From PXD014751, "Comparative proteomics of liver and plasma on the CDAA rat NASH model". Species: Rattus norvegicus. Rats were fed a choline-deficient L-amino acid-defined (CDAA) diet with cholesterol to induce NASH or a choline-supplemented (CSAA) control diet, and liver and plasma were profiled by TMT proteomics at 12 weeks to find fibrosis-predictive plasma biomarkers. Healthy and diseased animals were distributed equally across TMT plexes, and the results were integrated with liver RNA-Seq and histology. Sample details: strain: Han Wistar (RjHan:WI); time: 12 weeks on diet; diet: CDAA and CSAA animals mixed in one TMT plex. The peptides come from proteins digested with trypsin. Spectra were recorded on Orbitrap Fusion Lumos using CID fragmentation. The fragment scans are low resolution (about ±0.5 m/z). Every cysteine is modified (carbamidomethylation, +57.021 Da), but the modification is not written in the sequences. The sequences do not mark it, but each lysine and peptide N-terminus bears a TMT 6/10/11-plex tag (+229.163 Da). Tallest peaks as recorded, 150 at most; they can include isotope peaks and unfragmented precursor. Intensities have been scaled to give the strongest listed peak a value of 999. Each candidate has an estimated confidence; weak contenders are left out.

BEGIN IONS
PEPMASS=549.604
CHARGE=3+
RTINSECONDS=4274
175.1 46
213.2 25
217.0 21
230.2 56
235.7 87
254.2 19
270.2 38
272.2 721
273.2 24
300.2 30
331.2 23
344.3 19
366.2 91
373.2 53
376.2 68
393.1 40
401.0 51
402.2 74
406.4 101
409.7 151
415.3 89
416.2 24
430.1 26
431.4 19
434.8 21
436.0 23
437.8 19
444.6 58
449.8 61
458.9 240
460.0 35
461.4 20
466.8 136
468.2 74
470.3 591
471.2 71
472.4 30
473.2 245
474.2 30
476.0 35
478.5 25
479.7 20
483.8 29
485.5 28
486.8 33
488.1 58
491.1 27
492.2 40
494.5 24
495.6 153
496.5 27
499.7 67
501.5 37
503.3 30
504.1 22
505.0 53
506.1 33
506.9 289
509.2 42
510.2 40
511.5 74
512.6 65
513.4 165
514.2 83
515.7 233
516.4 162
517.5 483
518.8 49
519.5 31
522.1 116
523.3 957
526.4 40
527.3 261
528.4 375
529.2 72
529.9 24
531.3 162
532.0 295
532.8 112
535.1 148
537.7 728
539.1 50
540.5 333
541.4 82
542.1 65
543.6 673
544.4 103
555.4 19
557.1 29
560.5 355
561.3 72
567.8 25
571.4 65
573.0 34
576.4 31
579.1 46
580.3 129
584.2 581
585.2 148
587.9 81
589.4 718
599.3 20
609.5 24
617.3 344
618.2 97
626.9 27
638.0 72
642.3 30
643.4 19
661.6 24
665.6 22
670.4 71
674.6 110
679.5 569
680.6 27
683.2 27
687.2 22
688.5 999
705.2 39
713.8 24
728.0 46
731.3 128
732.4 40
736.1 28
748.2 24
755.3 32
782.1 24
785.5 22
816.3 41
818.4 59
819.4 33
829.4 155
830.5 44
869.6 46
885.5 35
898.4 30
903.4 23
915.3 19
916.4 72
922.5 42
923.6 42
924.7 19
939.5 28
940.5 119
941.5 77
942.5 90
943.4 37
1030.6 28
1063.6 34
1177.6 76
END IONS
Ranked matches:
* TAASGPDSM[Oxidation]GGPTPR: very strong
Calculated monoisotopic mass: 1645.7933 Da; Bonds covered: 12 of 14; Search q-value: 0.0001; Source protein: Protein YIF1 (Yif1a, F7F3S4); Protein positions: 251-265; Organism: Rattus norvegicus; Measured neutral mass: 1645.790 Da; Stretches of unproven order: S4-G5, P6-D7
Peak labels: {"175.1": "y1", "272.2": "y2", "373.2": "y3", "470.3": "y4", "235.7": "y4^2", "527.3": "y5", "584.2": "y6", "731.3": "y7", "366.2": "y7^2", "818.4": "y8", "409.7": "y8^2", "515.7": "y10^2", "587.9": "y12^2", "331.2": "b1", "402.2": "b2", "473.2": "b3", "617.3": "b5", "829.4": "b7", "415.3": "b7^2", "916.4": "b8", "458.9": "b8^2", "1063.6": "b9", "589.4": "b11^2", "688.5": "b13^2", "506.9": "y10-H2O^2", "406.4": "b7-H2O^2", "523.3": "b9-H2O^2", "580.3": "b11-H2O^2", "679.5": "b13-H2O^2", "543.6": "p-H2O^3", "471.2": "y4 13C", "474.2": "b3 13C", "585.2": "y6 13C", "618.2": "b5 13C", "732.4": "y7 13C", "819.4": "y8 13C", "830.5": "b7 13C"}